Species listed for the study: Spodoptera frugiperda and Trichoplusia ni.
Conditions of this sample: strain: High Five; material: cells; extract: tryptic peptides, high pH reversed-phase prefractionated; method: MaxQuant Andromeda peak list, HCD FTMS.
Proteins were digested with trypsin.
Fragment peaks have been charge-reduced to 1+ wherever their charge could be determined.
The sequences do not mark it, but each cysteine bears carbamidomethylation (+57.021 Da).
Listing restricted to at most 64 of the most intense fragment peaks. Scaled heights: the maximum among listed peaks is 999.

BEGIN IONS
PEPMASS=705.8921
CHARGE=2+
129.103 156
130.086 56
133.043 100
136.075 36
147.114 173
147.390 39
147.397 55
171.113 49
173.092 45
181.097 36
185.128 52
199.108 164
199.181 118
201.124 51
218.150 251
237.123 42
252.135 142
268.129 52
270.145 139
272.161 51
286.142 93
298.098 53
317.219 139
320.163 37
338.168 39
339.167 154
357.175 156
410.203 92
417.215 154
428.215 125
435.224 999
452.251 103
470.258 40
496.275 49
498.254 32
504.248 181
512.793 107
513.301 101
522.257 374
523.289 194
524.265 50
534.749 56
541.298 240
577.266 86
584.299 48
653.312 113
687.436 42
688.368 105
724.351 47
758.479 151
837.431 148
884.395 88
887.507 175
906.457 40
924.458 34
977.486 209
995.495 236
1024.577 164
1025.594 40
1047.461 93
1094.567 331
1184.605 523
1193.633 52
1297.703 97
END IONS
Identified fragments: y1-H2O (129.103) | y1-NH3 (130.086) | imm. C(cam) (133.043) | y1 (147.114) | int. AV (171.113) | int. AL (185.128) | a2 (199.181) | y2-NH3 (201.124) | y2 (218.150) | int. ALS (272.161) | int. CH (298.098) | y3 (317.219) | b9^2 (498.254) | y10^2 (512.793) | b4 (524.265) | y11-NH3^2 (584.299) | b5 (653.312) | y7 (687.436) | b6 (724.351) | y8 (758.479) | b7 (837.431) | y9 (887.507) | b8-H2O (906.457) | b8 (924.458) | b9-H2O (977.486) | b9 (995.495) | y10 (1024.577) | b10 (1094.567) | y11 (1184.605) | b11 (1193.633) | y12 (1297.703)
Sequences that fit:
* LLCHEALSAVVAK	99%
PTMs: only the fixed ones
Calculated mass: 1409.7701 Da
Error: -0.3 ppm
Intensity explained: 47%
Bonds covered: 12 of 12
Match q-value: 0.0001
Source protein: MMS19 nucleotide excision repair protein (LOC113505769, A0A7E5WW46)
Protein's organism: Trichoplusia ni
Precursor neutral mass: 1409.770 Da